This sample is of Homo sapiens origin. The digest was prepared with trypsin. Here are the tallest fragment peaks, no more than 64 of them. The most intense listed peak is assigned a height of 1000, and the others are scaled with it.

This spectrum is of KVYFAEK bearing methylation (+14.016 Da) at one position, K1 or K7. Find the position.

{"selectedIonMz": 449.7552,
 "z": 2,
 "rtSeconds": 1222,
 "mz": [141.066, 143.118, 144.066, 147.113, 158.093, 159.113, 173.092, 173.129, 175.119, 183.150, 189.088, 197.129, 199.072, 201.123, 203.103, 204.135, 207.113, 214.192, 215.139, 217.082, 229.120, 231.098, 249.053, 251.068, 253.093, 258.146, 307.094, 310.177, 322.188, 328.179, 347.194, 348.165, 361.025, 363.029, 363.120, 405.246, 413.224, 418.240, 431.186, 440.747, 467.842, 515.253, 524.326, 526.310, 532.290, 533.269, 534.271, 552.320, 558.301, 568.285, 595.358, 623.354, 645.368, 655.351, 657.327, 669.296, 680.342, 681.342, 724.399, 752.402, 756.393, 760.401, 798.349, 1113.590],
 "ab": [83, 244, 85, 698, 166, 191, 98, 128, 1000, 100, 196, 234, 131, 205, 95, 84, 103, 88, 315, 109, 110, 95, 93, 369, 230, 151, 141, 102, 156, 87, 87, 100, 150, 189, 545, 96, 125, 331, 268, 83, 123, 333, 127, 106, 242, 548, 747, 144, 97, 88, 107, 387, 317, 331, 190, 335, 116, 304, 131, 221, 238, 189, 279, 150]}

The observation of y1+ at 147.113, b5+ at 623.354 and y6+ at 756.393 is consistent with K1 and inconsistent with K7. It is on K1, making the peptide K[+14.0157]VYFAEK.

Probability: 0.90
Fragment assignments:
147.113,y1+
347.194,y3+
657.327,y5+
756.393,y6+
405.246,b3+
552.320,b4+
623.354,b5+
752.402,b6+
258.146,y2-H2O+
214.192,a2+
524.326,a4+
595.358,a5+
440.747,p-H2O++